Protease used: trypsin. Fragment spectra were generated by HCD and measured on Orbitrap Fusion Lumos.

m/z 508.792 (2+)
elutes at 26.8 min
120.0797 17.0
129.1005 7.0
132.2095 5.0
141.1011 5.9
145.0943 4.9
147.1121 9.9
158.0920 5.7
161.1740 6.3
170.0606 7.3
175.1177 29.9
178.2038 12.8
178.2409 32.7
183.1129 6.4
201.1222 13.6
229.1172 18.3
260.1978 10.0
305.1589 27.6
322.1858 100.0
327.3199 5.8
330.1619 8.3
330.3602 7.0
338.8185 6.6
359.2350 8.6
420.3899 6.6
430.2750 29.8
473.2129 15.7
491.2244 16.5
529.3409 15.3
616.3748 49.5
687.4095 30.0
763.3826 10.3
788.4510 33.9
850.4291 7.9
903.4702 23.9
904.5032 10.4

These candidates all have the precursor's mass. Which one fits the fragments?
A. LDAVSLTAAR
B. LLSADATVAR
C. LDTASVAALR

It is C, LDTASVAALR. Matches (b and y ions) = 3 for A, 1 for B and 9 for C.

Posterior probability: 99%
Matched peaks: 158.0920 -> y1-NH3; 175.1177 -> y1; 201.1222 -> a2; 229.1172 -> b2; 330.1619 -> b3; 359.2350 -> y3; 430.2750 -> y4; 529.3409 -> y5; 616.3748 -> y6; 687.4095 -> y7; 788.4510 -> y8; 903.4702 -> y9